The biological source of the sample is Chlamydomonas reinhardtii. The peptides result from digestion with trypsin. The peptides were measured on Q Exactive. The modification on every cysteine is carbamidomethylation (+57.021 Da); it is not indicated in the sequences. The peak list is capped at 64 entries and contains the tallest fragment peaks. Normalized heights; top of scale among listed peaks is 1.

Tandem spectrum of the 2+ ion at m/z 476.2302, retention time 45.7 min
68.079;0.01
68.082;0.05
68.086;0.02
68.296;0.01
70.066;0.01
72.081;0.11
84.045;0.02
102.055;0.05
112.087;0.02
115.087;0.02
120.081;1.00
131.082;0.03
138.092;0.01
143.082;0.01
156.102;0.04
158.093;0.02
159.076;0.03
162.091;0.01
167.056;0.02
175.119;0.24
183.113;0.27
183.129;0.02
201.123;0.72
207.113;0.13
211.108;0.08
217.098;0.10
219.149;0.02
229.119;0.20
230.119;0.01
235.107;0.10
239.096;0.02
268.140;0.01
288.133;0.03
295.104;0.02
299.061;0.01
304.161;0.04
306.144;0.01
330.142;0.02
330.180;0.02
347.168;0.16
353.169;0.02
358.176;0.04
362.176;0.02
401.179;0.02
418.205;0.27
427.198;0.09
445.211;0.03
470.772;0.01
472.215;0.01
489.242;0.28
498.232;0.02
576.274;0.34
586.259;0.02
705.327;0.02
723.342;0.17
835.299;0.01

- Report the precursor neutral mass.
  Using (m/z − 1.00728) × 2, the mass is 950.446 Da.

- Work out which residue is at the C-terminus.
  That is arginine (R).

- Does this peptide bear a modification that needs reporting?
  Nope.

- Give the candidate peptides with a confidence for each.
  EVFSAAGDR [0.99]

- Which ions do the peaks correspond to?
  72.081 is imm. V | 84.045 is imm. E-18 | 102.055 is a1 | 112.087 is imm. R-17 | 115.087 is internal AA-28 | 120.081 is imm. F | 131.082 is internal SA-28 | 143.082 is internal AA | 158.093 is y1-17 | 159.076 is internal SA | 175.119 is y1 | 201.123 is a2 | 207.113 is internal FS-28 | 211.108 is b2-18 | 217.098 is internal FS-18 | 229.119 is b2 | 235.107 is internal FS | 288.133 is internal FSA-18 | 306.144 is internal FSA | 330.142 is y3-17 | 347.168 is y3 | 353.169 is y7-18^2 | 358.176 is b3-18 | 362.176 is y7^2 | 401.179 is y4-17 | 418.205 is y4 | 445.211 is b4-18 | 472.215 is y5-17 | 489.242 is y5 | 576.274 is y6 | 705.327 is y7-18 | 723.342 is y7

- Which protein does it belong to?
  Uncharacterized protein (CHLRE_06g303850v5, A0A2K3DR53), residues 337 to 345.